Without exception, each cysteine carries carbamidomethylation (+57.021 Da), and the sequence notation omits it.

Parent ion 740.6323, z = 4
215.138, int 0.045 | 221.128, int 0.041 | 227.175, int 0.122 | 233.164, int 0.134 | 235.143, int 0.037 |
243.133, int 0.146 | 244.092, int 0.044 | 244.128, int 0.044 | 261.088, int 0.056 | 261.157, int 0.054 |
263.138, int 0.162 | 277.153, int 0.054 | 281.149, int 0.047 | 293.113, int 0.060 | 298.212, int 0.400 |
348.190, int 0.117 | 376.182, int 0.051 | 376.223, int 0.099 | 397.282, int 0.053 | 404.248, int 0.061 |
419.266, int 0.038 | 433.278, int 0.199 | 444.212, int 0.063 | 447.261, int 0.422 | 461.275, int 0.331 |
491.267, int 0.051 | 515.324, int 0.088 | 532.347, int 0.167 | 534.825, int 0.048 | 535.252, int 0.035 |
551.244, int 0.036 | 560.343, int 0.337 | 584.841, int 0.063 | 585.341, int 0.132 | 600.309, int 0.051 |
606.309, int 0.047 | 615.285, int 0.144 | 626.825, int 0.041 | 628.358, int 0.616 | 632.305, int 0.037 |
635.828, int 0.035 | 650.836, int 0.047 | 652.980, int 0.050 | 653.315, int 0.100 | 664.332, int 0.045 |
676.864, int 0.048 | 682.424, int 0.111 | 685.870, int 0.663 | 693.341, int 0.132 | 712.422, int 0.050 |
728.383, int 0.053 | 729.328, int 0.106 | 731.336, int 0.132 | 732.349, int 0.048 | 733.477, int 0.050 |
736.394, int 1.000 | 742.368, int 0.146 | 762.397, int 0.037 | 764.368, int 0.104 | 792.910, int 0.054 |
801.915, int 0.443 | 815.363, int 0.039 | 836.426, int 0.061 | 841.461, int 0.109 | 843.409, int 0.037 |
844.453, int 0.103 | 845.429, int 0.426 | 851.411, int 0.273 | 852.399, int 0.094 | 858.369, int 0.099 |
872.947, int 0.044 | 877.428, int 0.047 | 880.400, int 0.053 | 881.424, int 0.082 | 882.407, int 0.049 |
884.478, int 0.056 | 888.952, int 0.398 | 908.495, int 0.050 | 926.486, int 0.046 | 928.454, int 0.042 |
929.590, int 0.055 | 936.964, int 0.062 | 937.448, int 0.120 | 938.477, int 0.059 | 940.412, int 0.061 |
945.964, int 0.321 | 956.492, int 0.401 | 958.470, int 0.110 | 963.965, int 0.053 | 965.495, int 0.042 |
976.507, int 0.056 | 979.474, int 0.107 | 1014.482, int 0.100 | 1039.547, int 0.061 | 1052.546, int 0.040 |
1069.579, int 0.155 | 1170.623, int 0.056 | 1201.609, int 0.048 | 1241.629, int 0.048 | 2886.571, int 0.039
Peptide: IIDKLEEDINSSMTN(+0.98)STAASRPPVTLR (prob. 0.99)
Modifications: deamidation on N15 | Formula: C124H211N35O46S | Error: +1.1 ppm | Intensity explained: 46% | Bonds covered: 13 of 26 | Measured neutral mass: 2958.500 Da
Interpreted peaks:
y6	682.424
y11(2+)	584.841
y12(2+)	628.358
y13(2+)	685.870
y14(2+)	736.394
y14(3+)	491.267
y15(2+)	801.915
y16(2+)	845.429
y17(2+)	888.952
y18(2+)	945.964
b2	227.175
b6	712.422
b7	841.461
b8	956.492
b9	1069.579
b11(2+)	635.828
y13-18(2+)	676.864
y15-18(2+)	792.910
y16-18(2+)	836.426
y18-18(2+)	936.964
y18-17(2+)	937.448
b8-18	938.477
b9-17	1052.546
b11-18(2+)	626.825
internal TL	215.138
internal LE	243.133
internal DK	244.128

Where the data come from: Derived from Homo sapiens. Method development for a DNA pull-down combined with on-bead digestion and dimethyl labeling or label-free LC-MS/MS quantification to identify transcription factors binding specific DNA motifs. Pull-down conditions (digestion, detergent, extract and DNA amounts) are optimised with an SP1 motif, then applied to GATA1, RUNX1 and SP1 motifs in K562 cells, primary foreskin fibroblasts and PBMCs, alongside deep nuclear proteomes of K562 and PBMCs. Note that fragmentation was by HCD.